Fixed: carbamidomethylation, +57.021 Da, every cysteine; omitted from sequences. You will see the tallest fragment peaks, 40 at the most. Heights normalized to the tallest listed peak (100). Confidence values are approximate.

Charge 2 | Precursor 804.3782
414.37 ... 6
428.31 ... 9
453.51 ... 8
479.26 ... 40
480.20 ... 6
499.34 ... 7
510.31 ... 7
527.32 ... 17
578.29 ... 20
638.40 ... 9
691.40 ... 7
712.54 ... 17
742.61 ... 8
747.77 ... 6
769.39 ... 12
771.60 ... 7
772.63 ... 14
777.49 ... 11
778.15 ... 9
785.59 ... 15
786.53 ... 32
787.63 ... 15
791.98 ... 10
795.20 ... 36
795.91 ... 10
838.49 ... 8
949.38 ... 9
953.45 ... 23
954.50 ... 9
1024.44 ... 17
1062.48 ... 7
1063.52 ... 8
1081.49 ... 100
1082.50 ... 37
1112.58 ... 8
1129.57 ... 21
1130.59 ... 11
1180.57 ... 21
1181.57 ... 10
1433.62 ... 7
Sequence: IANEVGADM(ox)IVCGSR
ID confidence: high
PTMs: oxidation on M9
Formula: C64H110N20O24S2
Calculated mass: 1606.7443 Da
Error: -1.5 ppm
Bond coverage: 11 of 14
Neutral mass: 1606.742 Da
Assignments:
414.37 ... 6 "?"
428.31 ... 9 "b4"
453.51 ... 8 "?"
479.26 ... 40 "y4"
480.20 ... 6 "y4 M+1"
499.34 ... 7 "a5"
510.31 ... 7 "b5-NH3"
527.32 ... 17 "b5"
578.29 ... 20 "y5"
638.40 ... 9 "b7-NH3"
691.40 ... 7 "y6"
712.54 ... 17 "y13^2+"
742.61 ... 8 "?"
747.77 ... 6 "y14^2+"
769.39 ... 12 "?"
771.60 ... 7 "?"
772.63 ... 14 "?"
777.49 ... 11 "?"
778.15 ... 9 "?"
785.59 ... 15 "?"
786.53 ... 32 "?"
787.63 ... 15 "?"
791.98 ... 10 "?"
795.20 ... 36 "parent-H2O^2+"
795.91 ... 10 "?"
838.49 ... 8 "y7"
949.38 ... 9 "?"
953.45 ... 23 "y8"
954.50 ... 9 "y8 M+1"
1024.44 ... 17 "y9"
1062.48 ... 7 "?"
1063.52 ... 8 "y10-H2O"
1081.49 ... 100 "y10"
1082.50 ... 37 "y10 M+1"
1112.58 ... 8 "b11-NH3"
1129.57 ... 21 "b11"
1130.59 ... 11 "b11 M+1"
1180.57 ... 21 "y11"
1181.57 ... 10 "y11 M+1"
1433.62 ... 7 "b14"

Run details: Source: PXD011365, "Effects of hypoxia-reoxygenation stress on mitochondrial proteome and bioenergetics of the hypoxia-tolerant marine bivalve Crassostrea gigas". In terms of species, the sample is from Magallana gigas. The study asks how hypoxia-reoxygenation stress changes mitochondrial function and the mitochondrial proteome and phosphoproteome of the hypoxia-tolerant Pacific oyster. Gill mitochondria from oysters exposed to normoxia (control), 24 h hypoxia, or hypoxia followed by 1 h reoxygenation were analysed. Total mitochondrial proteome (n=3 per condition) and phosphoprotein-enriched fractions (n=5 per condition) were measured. Conditions of this sample: material: gill mitochondria; extract: phosphoprotein-enriched mitochondrial proteins. Digested with trypsin. Fragments were measured at unit resolution, so match them within 0.5 m/z.